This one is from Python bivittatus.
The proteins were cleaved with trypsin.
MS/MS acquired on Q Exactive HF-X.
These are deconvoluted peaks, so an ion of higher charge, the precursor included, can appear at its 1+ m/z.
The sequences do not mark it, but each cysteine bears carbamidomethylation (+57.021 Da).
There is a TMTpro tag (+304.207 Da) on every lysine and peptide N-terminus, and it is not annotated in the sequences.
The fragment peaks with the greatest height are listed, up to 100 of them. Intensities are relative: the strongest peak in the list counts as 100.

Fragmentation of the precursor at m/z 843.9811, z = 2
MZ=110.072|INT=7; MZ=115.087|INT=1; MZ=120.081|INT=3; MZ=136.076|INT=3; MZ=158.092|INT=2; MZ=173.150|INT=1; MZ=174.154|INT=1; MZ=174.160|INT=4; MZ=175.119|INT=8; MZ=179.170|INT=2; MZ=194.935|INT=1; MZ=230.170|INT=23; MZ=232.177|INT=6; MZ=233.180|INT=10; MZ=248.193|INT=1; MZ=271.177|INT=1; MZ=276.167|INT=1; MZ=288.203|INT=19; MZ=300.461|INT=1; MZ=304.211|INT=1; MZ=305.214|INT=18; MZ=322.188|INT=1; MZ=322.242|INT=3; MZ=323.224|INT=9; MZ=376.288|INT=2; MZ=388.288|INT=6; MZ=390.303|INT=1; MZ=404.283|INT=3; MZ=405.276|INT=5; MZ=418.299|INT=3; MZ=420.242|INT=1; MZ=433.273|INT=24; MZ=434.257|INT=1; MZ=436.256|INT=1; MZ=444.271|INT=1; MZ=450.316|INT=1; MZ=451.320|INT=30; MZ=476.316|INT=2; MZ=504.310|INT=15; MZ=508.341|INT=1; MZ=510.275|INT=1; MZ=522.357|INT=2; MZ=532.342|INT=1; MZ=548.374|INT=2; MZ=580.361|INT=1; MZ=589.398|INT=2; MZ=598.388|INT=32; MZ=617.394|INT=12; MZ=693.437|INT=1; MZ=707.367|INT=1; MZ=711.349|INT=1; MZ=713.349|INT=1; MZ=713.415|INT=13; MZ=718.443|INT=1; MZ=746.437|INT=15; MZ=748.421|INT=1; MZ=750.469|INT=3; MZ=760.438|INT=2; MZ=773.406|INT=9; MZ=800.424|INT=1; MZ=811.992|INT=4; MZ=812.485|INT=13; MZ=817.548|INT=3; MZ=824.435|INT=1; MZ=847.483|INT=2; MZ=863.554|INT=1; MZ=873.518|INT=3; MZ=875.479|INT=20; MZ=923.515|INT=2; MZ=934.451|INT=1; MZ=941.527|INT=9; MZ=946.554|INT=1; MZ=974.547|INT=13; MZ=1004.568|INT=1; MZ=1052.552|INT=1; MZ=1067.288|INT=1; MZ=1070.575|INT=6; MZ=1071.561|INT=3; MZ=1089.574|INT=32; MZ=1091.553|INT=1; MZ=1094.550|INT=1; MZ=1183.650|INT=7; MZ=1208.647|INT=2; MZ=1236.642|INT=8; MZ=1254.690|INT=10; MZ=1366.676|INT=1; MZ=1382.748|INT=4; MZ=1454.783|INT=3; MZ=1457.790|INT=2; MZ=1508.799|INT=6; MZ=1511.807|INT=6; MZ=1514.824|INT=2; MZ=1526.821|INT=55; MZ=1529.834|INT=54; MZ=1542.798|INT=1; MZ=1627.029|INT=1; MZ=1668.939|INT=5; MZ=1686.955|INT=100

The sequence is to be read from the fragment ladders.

The 2+ precursor ion, m/z 843.9811, has neutral mass 1685.948 Da.

In the y series, reading runs from the C-terminus and begins at water plus a proton (19.018):
y1 451.320: +432.302 = K(+304.21)
y2 598.388: +147.068 = F
y3 713.415: +115.027 = D
y4 812.485: +99.070 = V
y5 941.527: +129.042 = E
y6 1070.575: +129.048 = E
y7 1183.650: +113.075 = L/I
y8 1254.690: +71.040 = A
Spacing between the final y ion and MH+: 432.26 = Q with the terminal +304.21

b series read N-terminus first; origin at a proton (1.007):
b1 433.273: +432.266 = Q with the terminal +304.21
b2 504.310: +71.037 = A
b3 617.394: +113.084 = L/I
b4 746.437: +129.043 = E
b5 875.479: +129.042 = E
b6 974.547: +99.068 = V
b7 1089.574: +115.027 = D
b8 1236.642: +147.068 = F
Remaining mass between the last b ion and MH+ - H2O: 432.30 = K(+304.21)

The matched peptide reads QALEEVDFK and has a calculated mass of 1685.949 Da. These steps cannot tell L from I.

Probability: 0.99
Assigned peaks:
  120.08 immonium F
  305.21 cleaved tag
  405.28 a1
  433.27 b1
  451.32 y1
  476.32 a2
  504.31 b2
  589.40 a3
  598.39 y2
  617.39 b3
  713.42 y3
  718.44 a4
  746.44 b4
  812.49 y4
  847.48 a5
  875.48 b5
  923.52 y5-H2O
  941.53 y5
  946.55 a6
  974.55 b6
  1052.55 y6-H2O
  1070.58 y6
  1071.56 b7-H2O
  1089.57 b7
  1183.65 y7
  1208.65 a8
  1236.64 b8
  1254.69 y8
  1686.96 precursor